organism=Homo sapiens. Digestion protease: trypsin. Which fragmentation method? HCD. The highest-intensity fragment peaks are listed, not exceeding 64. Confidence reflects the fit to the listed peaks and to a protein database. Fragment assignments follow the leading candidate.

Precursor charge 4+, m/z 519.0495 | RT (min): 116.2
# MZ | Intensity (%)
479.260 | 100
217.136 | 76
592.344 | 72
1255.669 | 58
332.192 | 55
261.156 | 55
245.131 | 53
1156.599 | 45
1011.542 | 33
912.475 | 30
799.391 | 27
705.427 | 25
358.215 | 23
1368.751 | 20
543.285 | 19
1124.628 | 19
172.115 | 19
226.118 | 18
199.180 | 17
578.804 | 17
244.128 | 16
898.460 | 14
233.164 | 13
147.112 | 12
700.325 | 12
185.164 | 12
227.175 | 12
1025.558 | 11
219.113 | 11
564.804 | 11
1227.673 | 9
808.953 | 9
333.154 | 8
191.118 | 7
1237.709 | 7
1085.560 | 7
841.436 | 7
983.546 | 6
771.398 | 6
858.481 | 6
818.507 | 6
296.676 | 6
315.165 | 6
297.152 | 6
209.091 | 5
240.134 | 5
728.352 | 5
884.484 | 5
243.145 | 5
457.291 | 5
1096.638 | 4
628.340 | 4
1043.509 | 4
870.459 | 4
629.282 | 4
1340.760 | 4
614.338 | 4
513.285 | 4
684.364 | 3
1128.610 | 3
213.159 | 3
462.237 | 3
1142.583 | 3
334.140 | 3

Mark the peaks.
| m/z | ion |
|---|---|
| 147.112 | y1 |
| 261.156 | y2 |
| 332.192 | y3 |
| 479.260 | y4 |
| 240.134 | y4^2 |
| 592.344 | y5 |
| 296.676 | y5^2 |
| 705.427 | y6 |
| 818.507 | y7 |
| 808.953 | y14^2 |
| 858.481 | y15^2 |
| 245.131 | b2 |
| 358.215 | b3 |
| 1085.560 | b9 |
| 543.285 | b9^2 |
| 1156.599 | b10 |
| 578.804 | b10^2 |
| 1255.669 | b11 |
| 628.340 | b11^2 |
| 1368.751 | b12 |
| 243.145 | y2-18 |
| 244.128 | y2-17 |
| 315.165 | y3-17 |
| 462.237 | y4-17 |
| 217.136 | a2 |
| 1128.610 | a10 |
| 1227.673 | a11 |
| 1340.760 | a12 |
| 185.164 | LV-28 internal |
| 191.118 | FA-28 internal |
| 199.180 | LL-28 internal |
| 213.159 | LV internal |
| 219.113 | FA internal |
| 227.175 | LL internal |
| 333.154 | FAN internal |

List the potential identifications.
{"MLLVDELRDAVLLLFANK": "99%"}

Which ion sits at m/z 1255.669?
The signal at m/z 1255.669 is annotated b11: the first 11 residues (MLLVDELRDAV), charge 1+.

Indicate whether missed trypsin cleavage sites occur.
The count is 1, after R8.

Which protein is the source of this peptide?
ADP-ribosylation factor 4 (ARF4, P18085), residues 110 to 127.